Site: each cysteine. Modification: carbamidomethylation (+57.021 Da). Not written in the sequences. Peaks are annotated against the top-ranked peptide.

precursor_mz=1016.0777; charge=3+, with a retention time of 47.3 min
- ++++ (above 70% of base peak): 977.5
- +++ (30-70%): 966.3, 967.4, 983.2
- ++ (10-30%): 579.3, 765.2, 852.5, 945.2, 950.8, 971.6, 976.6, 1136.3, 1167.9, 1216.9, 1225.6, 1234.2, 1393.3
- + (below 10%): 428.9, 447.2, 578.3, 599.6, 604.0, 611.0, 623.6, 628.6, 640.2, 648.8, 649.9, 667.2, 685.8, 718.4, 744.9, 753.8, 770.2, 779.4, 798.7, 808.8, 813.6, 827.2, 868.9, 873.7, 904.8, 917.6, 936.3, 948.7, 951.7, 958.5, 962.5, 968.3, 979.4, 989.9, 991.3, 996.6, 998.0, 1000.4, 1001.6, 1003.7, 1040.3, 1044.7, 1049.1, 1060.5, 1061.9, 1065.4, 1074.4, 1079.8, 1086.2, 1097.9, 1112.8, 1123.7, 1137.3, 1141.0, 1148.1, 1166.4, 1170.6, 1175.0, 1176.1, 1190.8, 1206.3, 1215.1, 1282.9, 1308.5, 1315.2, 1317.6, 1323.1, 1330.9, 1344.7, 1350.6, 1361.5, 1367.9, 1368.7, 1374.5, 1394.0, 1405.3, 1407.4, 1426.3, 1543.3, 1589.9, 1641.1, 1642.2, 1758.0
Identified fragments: y5 = 579.3, y6 +W = 765.2, y7 +S = 852.5, y16(2+) = 991.3, y19(2+) +NED = 1170.6, y23(2+) = 1394.0, b5 = 578.3, b9 = 1065.4, b18(2+) = 1097.9, y8-H2O = 962.5, y23-H3PO4(2+) = 1344.7, b20-H2O(2+) = 1225.6, b21-H3PO4(2+) = 1234.2, y17(2+) or b18-H3PO4(2+) = 1049.1, b11-NH3 or b22-H2O(2+) = 1317.6
Likeliest peptide: MESTEENEDRLATS(ph)S(ph)PEQSWPSTFK (confidence 60%); or MESTEENEDRLAT(ph)SS(ph)PEQSWPSTFK (confidence 20%); or MESTEENEDRLAT(ph)S(ph)SPEQSWPSTFK (confidence 5%)
These differ only in where the modification sits.

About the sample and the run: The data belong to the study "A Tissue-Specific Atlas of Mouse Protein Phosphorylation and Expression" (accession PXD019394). Sampled organism(s): Mus musculus. Enzyme: trypsin. Fragmentation: CID; instrument: LTQ Orbitrap. Expect fragment mass errors of up to 0.5 m/z.